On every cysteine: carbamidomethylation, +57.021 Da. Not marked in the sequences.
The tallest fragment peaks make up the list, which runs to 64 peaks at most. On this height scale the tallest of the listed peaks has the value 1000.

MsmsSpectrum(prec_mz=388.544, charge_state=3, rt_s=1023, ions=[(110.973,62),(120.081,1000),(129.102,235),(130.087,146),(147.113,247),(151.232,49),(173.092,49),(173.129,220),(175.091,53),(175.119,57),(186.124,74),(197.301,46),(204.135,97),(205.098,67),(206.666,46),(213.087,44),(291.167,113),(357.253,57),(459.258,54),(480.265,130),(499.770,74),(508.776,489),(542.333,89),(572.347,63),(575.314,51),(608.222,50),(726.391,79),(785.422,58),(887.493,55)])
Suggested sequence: FGGSRTGPLSGK 0.90
Modified residues: none
Formula: C50H82N16O16
Explained intensity: 69%
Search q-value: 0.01
Observed mass: 1162.610 Da
Order taken from the database: G3-L9
Fragment ions: y1 147.113, y2 204.135, y3 291.167, y10++ 480.265, y11++ 508.776, b2 205.098, y1-H2O 129.102, y1-NH3 130.087, y2-H2O 186.124, y11-H2O++ 499.770, imm. F 120.081

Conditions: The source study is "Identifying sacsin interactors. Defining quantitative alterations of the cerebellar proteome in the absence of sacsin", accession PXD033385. The study covers Homo sapiens and Mus musculus. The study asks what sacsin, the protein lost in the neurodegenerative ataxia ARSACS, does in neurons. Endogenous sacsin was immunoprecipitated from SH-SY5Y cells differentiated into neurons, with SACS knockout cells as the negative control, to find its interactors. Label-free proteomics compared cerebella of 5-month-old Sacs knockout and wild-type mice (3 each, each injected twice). Recorded for this sample: strain: C57BL/6; material: cerebellum; genotype: Sacs knockout; extract: whole tissue lysate (8 M urea); method: Orbitrap Exploris 480. Digestion was done with trypsin. Frag. method: HCD.